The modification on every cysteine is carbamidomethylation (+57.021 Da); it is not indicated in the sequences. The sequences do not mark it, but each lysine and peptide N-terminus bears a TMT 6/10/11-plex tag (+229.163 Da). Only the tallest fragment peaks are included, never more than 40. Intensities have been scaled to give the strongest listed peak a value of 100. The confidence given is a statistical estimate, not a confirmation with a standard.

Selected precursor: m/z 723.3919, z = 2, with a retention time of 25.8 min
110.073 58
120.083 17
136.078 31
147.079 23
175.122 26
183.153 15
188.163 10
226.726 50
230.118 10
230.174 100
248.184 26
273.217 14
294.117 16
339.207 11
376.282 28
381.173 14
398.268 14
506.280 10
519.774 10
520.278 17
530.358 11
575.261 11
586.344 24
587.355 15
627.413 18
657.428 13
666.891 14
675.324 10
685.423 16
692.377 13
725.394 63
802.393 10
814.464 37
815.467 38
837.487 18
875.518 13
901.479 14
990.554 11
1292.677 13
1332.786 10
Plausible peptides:
1) LENVEPLQM(+15.99)Q (strong)
Modified residues: oxidation on M9; Formula: C59[13C]4H105N14[15N]O21S; Precursor error: +17.8 ppm; Share of listed intensity explained: 33%; Backbone bonds with an ion: 5 of 9
Fragment matches:
y1 147.079
y2-CH4SO 230.118
intact tag 230.174
y2 294.117
b3 586.344
b3 isotope 587.355
a4 657.428
b4 685.423
b5 814.464
b5 isotope 815.467

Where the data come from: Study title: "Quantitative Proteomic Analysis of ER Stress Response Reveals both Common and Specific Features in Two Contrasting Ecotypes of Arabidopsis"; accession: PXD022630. The sample derives from Arabidopsis thaliana. Sample details: material: whole seedlings. Protease: trypsin. Spectra were acquired by HCD fragmentation; the instrument was Q Exactive.